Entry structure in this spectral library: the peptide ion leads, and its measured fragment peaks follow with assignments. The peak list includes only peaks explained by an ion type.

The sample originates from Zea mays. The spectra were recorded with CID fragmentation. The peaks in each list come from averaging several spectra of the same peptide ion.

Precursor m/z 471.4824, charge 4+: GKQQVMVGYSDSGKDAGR
221.090 | 0.08 int GY; 257.122 | 0.05 int QQ; 257.159 | 0.10 int KQ; 296.170 | 0.07 b3-H2O; 302.163 | 0.04 y6²⁺;
303.176 | 0.24 y3; 308.120 | 0.05 int GYS; 314.178 | 0.13 b3; 336.676 | 0.10 b6²⁺; 345.679 | 0.14 y7²⁺;
356.192 | 0.06 int QQV; 403.193 | 0.08 y8²⁺; 418.203 | 0.23 y4; 424.229 | 0.04 b4-H2O; 425.212 | 0.07 b4-NH3;
437.703 | 0.06 y9-H2O²⁺; 442.238 | 0.21 b4; 446.708 | 0.43 y9²⁺; 513.312 | 0.09 a5; 523.296 | 0.04 b5-H2O;
524.281 | 0.10 b5-NH3; 528.239 | 0.23 y10²⁺; 541.306 | 0.31 b5; 546.294 | 0.05 y5; 547.742 | 0.06 y11-H2O²⁺;
556.750 | 1.00 y11²⁺; 603.318 | 0.18 y6; 606.285 | 0.47 y12²⁺; 655.322 | 0.06 b6-NH3; 671.805 | 0.09 y13²⁺;
672.346 | 0.19 b6; 805.375 | 0.13 y8; 892.408 | 0.25 y9; 1112.487 | 0.07 y11
Confidence: 99%